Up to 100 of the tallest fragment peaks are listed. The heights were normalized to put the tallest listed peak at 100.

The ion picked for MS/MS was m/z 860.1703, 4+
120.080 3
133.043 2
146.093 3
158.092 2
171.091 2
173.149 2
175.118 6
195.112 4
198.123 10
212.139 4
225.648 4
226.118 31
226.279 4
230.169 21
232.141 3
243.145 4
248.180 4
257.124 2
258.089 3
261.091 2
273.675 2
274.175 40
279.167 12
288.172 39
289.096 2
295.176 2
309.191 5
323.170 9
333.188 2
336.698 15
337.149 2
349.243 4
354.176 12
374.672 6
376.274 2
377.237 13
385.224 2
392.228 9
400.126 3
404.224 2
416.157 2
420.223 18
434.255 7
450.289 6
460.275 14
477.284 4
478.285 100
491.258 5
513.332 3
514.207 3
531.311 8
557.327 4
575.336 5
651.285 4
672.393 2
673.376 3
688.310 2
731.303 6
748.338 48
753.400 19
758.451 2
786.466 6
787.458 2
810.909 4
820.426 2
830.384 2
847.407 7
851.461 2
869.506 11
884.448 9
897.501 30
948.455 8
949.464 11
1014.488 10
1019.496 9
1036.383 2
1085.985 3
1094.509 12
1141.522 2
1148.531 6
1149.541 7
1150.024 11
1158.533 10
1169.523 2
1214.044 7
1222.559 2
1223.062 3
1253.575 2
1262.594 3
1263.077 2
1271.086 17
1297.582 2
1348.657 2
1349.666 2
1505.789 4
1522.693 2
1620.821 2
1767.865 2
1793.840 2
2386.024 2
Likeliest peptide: [TMT6plex]-FTPPPQPQQC[Carbamidomethyl]MEFDK[TMT6plex]EATVPC[Carbamidomethyl]SATGR
Confidence: 0.99
Not ruled out: n/a
Modified residues: a TMT 6/10/11-plex tag on the N-terminus, carbamidomethylation on C10, a TMT 6/10/11-plex tag on K15 and carbamidomethylation on C21 | Elemental formula: C143[13C]8H235N37[15N]2O46S3 | Monoisotopic mass: 3436.6620 Da | Intensity explained: 70% | Bonds covered: 23 of 25 | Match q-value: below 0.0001 | Source protein: Inactive tyrosine-protein kinase 7 (PTK7, Q13308) | Protein positions: 504-529 | Taxon: Homo sapiens | Neutral mass: 3436.652 Da
Interpreted peaks: 175.118: y1+; 232.141: y2+; 333.188: y3+; 404.224: y4+; 491.258: y5+; 651.285: y6+; 748.338: y7+; 374.672: y7++; 847.407: y8+; 948.455: y9+; 1019.496: y10+; 1148.531: y11+; 1505.789: y12+; 753.400: y12++; 1620.821: y13+; 810.909: y13++; 884.448: y14++; 1014.488: y16++; 1094.509: y17++; 1158.533: y18++; 1222.559: y19++; 1271.086: y20++; 377.237: b1+; 478.285: b2+; 575.336: b3+; 672.393: b4+; 897.501: b6+; 158.092: y1-NH3+; 830.384: y8-NH3+; 1085.985: y17-NH3++; 1150.024: y18-NH3++; 1214.044: y19-NH3++; 1522.693: y25-NH3++; 460.275: b2-H2O+; 557.327: b3-H2O+; 349.243: a1+; 450.289: a2+; 869.506: a6+; 195.112: int. PP; 198.123: int. PQ-CO; 226.118: int. PQ; 257.124: int. QQ; 258.089: int. PC[Carbamidomethyl]; 261.091: int. ME; 289.096: int. QC[Carbamidomethyl]; 323.170: int. PPQ; 354.176: int. QPQ; 416.157: int. PC[Carbamidomethyl]SA; 420.223: int. PPPQ; 514.207: int. PQQC[Carbamidomethyl]; 120.080: imm(F); 133.043: imm(C(cam)); 230.169: whole tag; 1149.541: y11+ iso1; 1223.062: y19++ iso1

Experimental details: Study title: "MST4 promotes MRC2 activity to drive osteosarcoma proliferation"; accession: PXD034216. The sample derives from Homo sapiens. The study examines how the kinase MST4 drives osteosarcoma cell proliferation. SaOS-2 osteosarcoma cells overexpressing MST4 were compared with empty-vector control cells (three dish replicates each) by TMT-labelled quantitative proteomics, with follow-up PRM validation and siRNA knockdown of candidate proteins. Sample conditions: strain: SaOS-2; material: osteosarcoma cells; tmt mix: MST4 overexpression and empty vector control, three replicates each. Proteins were digested with trypsin. Spectra from Orbitrap Fusion, fragmentation method HCD.